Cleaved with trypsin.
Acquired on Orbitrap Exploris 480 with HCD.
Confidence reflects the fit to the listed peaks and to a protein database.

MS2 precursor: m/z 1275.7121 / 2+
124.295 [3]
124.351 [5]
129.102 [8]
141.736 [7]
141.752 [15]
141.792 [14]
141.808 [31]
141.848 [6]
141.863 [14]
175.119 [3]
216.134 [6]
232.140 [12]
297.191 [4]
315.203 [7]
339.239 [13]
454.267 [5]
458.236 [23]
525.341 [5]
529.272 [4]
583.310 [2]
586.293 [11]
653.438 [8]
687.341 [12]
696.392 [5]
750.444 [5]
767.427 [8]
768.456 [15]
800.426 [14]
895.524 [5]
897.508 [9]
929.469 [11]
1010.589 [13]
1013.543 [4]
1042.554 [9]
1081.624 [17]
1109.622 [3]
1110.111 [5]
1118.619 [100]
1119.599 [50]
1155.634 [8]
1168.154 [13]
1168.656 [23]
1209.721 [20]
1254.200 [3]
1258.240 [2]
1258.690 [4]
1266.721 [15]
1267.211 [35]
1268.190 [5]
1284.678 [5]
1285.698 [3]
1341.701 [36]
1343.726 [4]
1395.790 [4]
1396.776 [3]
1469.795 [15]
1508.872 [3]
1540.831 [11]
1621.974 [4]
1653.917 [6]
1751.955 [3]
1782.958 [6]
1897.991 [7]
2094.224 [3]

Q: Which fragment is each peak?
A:
- 175.12: y1
- 216.13: b2
- 232.14: y2
- 297.19: b3-H2O
- 315.20: b3
- 339.24: int PLK
- 454.27: int PLKD
- 458.24: y4
- 525.34: b5
- 529.27: y5
- 583.31: int PLKDE
- 586.29: y6
- 653.44: b6
- 687.34: y7
- 696.39: int PLKDEL
- 750.44: b7-H2O
- 768.46: b7
- 800.43: y8
- 897.51: b8
- 929.47: y9
- 1010.59: b9
- 1013.54: y19++
- 1042.55: y10
- 1081.62: b10
- 1118.62: y21++
- 1155.63: y11
- 1168.15: y22++
- 1168.66: y22++ iso1
- 1209.72: b11
- 1284.68: y12
- 1341.70: y13
- 1395.79: b13
- 1469.80: y14
- 1508.87: b14
- 1540.83: y15
- 1653.92: y16
- 1782.96: y17
- 1897.99: y18

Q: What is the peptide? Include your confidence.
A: SKVPLKDELAKGEIIELTGAPEGR
Confidence: almost certain, 99%
Close rivals: none

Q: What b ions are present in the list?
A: b2, b3, b5, b6, b7, b8, b9, b10, b11, b13 and b14.

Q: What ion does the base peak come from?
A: The annotation at m/z 1118.619 is y21++, which stands for the last 21 residues (PLKDELAKGEIIELTGAPEGR), charge 2+.

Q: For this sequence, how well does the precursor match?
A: The m/z calculates to 1275.7105, so the error is +1.2 ppm.

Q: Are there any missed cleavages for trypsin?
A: 3, C-terminal to K2, K6 and K11.